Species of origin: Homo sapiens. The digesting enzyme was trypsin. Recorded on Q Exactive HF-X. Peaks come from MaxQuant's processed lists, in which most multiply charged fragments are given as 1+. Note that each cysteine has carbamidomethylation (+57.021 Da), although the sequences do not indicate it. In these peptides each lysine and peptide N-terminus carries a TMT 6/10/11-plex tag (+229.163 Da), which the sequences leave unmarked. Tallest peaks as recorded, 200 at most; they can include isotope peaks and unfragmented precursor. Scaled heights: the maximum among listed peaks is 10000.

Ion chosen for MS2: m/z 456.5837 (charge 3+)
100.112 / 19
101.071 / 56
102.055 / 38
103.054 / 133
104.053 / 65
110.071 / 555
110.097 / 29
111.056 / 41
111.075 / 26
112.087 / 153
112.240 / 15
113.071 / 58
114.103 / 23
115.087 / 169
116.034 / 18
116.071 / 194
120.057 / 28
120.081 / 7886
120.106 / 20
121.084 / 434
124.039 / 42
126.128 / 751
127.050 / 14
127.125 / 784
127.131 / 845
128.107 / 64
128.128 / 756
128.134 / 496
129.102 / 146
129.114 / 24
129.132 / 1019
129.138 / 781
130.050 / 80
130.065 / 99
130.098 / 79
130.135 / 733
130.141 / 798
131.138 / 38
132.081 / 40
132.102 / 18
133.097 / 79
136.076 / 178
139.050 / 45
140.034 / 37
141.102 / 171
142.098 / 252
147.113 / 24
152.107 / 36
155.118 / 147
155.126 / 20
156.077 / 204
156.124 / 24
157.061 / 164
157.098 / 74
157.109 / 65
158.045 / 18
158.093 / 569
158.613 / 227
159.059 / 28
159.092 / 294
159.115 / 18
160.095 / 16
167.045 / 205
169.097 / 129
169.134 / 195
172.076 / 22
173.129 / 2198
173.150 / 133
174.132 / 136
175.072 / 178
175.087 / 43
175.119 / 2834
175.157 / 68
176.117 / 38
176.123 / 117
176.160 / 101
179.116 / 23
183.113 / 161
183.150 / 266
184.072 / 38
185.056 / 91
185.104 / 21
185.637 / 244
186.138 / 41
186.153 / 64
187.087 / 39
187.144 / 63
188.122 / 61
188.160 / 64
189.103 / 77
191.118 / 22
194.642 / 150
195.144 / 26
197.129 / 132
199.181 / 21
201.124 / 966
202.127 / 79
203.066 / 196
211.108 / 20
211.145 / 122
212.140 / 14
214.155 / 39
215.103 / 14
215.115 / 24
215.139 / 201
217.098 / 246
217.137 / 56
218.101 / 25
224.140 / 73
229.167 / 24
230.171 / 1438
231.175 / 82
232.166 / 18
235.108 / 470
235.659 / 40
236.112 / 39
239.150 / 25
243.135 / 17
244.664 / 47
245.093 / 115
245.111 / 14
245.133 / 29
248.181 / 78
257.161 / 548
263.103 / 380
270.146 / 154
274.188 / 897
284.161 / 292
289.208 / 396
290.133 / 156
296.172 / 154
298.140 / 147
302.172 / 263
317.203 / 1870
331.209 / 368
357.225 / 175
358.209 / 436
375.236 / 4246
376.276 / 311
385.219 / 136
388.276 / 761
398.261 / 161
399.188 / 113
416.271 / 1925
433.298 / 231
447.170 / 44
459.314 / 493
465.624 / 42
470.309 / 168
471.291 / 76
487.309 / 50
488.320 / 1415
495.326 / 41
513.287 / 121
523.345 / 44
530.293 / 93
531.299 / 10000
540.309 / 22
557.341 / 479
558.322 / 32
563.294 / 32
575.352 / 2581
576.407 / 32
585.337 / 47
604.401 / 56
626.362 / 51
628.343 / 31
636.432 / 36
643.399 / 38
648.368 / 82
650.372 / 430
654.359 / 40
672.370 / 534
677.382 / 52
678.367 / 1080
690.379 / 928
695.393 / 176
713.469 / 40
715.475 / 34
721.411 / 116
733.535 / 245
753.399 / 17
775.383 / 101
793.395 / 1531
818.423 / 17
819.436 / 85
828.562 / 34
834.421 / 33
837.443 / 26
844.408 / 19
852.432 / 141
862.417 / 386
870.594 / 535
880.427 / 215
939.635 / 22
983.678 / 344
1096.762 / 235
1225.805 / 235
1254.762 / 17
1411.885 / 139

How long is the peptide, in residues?
10 residues.

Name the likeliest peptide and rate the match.
SVDFDSLTVR
Certainty: 0.99

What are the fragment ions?
imm(R-NH3) = 112.087; imm(F) = 120.081; imm(F) isotope = 121.084; tag reporter = 126.128; tag reporter = 127.125; tag reporter = 127.131; tag reporter = 128.128; tag reporter = 128.134; imm(R) = 129.114; tag reporter = 129.132; tag reporter = 129.138; tag reporter = 130.135; tag reporter = 130.141; tag reporter = 131.138; y1-H2O+ = 157.109; y1-NH3+ = 158.093; int SL-CO = 173.129; int SL-CO isotope = 174.132; int DS-CO = 175.072; y1+ = 175.119; y1+ isotope = 176.123; y3-H2O++ = 179.116; int SL-H2O = 183.113; int DS-H2O = 185.056; int LT-CO = 187.144; y3++ = 188.122; int LT-H2O = 197.129; int SL = 201.124; int SL isotope = 202.127; int DS = 203.066; int VD = 215.103; int LT = 215.139; whole tag = 230.171; whole tag isotope = 231.175; int DF-CO = 235.108; y4-H2O++ = 235.659; int DF-CO isotope = 236.112; y4++ = 244.664; y2-NH3+ = 257.161; int DF = 263.103; y2+ = 274.188; int SLT-H2O = 284.161; a1+ = 289.208; int SLT = 302.172; b1+ = 317.203; y3-H2O+ = 357.225; y3-NH3+ = 358.209; y3+ = 375.236; a2+ = 388.276; b2-H2O+ = 398.261; b2+ = 416.271; y4-H2O+ = 470.309; y4-NH3+ = 471.291; y4+ = 488.320; b3-H2O+ = 513.287; b3+ = 531.299; y5-H2O+ = 557.341; y5-NH3+ = 558.322; y5+ = 575.352; a4+ = 650.372; y6-H2O+ = 672.370; b4+ = 678.367; y6+ = 690.379; b5-H2O+ = 775.383; b5+ = 793.395; y7-H2O+ = 819.436; y7+ = 837.443; a6+ = 852.432; b6-H2O+ = 862.417; b6+ = 880.427